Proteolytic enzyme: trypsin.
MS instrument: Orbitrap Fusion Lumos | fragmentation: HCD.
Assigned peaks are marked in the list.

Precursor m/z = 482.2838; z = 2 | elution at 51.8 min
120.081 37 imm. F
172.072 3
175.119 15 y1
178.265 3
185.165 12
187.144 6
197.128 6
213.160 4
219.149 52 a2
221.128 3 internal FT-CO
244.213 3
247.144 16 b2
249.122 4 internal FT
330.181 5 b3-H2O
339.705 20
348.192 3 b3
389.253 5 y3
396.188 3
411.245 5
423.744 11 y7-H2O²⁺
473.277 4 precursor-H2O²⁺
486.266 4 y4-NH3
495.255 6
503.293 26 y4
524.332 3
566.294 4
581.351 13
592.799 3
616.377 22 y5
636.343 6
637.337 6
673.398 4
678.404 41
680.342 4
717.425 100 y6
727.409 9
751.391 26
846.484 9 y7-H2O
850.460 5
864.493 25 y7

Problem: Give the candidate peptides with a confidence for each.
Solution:
  VFTINTLR 99%

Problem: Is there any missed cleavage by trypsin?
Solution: Missed cleavages: none.

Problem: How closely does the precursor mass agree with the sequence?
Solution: The calculated m/z comes out at 482.2847, for an error of -1.9 ppm.

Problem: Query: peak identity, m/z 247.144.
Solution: Ion b2 is the peak at m/z 247.144: the first 2 residues (VF), charge 1+.